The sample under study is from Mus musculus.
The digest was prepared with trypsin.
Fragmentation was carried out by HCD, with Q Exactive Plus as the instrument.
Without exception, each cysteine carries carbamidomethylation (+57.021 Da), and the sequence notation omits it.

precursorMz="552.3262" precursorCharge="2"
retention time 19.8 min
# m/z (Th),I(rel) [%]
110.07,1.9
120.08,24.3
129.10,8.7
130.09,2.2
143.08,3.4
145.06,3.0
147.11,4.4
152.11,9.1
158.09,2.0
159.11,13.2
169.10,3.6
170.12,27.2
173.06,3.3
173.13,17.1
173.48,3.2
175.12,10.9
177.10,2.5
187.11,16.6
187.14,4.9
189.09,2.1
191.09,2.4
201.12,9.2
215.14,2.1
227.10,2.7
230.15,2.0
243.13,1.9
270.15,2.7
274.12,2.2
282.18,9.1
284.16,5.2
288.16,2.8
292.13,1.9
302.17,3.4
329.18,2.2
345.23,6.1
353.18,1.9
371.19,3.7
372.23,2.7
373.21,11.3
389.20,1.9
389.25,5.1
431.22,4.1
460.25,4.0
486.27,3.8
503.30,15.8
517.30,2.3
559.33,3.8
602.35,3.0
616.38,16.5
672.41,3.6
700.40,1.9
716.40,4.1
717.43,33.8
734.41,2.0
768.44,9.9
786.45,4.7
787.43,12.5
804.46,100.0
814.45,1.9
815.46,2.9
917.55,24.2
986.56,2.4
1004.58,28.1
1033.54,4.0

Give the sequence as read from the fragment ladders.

The precursor, m/z 552.3262 with charge state 2+, has neutral mass 1102.638 Da.

Starting from water plus a proton (19.018), the y series reads from the C-terminus:
y1 175.12: +156.10 = R
y? 389.25: +214.13 = a mass that would fit L/I + T
y? 503.30: +114.05 = N
y? 616.38: +113.08 = L/I
y? 717.43: +101.05 = T
y? 804.46: +87.03 = S
y? 917.55: +113.09 = L/I
y? 1004.58: +87.03 = S
Step from the last y ion to MH+: 99.07 = V

Together the steps give VSLSTLN{214.13}R, with each open stretch written as its mass. L is written for L/I.

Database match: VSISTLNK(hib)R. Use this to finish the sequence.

- K(hib): calculated 214.132, observed 214.13
Total: 1102.635 Da calculated, 1102.638 Da from the precursor.

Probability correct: 90%
Interpreted peaks: y6 = 804.46 | y5 = 717.43 | y8 = 1004.58 | y7 = 917.55 | internal SI-28 = 173.13 | b2 = 187.11 | y4 = 616.38 | y3 = 503.30 | a2 = 159.11 | y6-17 = 787.43 | y1 = 175.12 | internal SI = 201.12 | b3-18 = 282.18 | internal IST-18 = 284.16 | y2 = 389.25 | internal TL-28 = 187.14 | y6-18 = 786.45 | y3-17 = 486.27 | b2-18 = 169.10 | internal IST = 302.17 | internal SIS = 288.16 | y2-17 = 372.23 | internal SIS-18 = 270.15 | internal NK(hib) = 329.18 | internal ST = 189.09 | internal TL = 215.14 | y1-17 = 158.09 | y5-17 = 700.40 | internal SIST = 389.20